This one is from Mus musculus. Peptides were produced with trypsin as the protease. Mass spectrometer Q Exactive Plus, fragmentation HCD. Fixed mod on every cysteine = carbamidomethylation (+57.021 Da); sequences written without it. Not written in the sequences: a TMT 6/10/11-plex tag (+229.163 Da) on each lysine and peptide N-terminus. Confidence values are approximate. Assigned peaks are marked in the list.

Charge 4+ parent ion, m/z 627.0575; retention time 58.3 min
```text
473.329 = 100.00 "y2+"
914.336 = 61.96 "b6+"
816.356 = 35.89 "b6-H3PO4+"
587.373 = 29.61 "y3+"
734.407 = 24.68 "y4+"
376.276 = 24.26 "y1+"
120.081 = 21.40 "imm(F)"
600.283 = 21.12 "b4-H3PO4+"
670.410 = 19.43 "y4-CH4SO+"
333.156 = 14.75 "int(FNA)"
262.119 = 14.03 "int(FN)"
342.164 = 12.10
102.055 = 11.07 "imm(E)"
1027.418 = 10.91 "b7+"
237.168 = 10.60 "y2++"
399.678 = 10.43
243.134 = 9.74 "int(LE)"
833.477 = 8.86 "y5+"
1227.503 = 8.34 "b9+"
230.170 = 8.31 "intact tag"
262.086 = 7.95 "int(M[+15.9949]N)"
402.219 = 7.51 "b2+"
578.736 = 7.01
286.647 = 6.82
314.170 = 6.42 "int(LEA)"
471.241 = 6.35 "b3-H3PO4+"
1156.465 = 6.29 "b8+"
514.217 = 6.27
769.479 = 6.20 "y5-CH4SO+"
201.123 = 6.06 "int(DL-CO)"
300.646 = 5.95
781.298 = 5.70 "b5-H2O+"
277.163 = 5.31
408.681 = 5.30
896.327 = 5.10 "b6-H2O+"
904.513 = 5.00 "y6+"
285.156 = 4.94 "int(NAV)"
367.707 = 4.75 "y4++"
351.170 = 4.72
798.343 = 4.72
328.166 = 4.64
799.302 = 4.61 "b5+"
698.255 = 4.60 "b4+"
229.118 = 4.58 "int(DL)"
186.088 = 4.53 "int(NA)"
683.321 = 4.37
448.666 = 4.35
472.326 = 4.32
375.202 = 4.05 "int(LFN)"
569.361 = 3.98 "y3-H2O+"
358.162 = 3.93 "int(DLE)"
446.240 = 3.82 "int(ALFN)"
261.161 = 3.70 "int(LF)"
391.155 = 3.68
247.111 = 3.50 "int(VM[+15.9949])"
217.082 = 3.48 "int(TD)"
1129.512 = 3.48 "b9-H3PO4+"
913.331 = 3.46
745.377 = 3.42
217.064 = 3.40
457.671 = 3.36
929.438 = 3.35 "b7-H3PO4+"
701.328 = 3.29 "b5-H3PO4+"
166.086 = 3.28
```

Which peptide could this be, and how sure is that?
GDS[+79.9663]ETDLEALFNAVM[+15.9949]NPK
P(correct): 99%

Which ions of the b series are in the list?
b2, b4, b5, b6, b7, b8 and b9.